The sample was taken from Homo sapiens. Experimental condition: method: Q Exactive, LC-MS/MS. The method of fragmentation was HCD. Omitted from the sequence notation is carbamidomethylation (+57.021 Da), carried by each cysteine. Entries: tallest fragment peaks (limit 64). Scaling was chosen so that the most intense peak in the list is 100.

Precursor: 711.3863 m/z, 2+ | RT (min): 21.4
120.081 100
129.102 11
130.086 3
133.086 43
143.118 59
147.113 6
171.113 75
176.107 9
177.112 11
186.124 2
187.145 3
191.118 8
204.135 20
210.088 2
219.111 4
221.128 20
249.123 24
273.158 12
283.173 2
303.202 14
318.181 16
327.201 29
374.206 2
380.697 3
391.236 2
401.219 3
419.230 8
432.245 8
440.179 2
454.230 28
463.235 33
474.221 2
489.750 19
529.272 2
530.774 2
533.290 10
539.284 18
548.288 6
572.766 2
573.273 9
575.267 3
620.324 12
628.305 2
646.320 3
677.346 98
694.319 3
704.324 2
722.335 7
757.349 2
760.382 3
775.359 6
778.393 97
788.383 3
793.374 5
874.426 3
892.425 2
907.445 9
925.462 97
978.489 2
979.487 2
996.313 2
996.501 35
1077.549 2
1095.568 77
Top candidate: [Acetyl]-RKIGFTGSTEVGK
Conf.: highly likely, 85%
Competing matches: [Acetyl]-RKGIFTGSTEVGK (less likely, 5%)
Calculated monoisotopic mass: 1420.7674 Da
Explained intensity: 77%
From protein: Cytosolic 10-formyltetrahydrofolate dehydrogenase (ALDH1L1, O75891)
Species: Homo sapiens
Observed mass: 1420.758 Da
Fragment assignments for the first candidate:
120.081  imm(F)
129.102  y1-H2O
130.086  y1-NH3
143.118  int. IG-CO
147.113  y1
171.113  int. IG
186.124  y2-H2O
204.135  y2
221.128  int. FT-CO
249.123  int. FT
303.202  y3
318.181  int. IGF
380.697  y8-H2O++
419.230  int. IGFT
432.245  y4
454.230  y9-H2O++
463.235  y9++
533.290  y5
539.284  y11-H2O++
548.288  y11++
620.324  y6
677.346  y7
760.382  y8-H2O
778.393  y8
907.445  y9-H2O
925.462  y9
1077.549  y11-H2O
1095.568  y11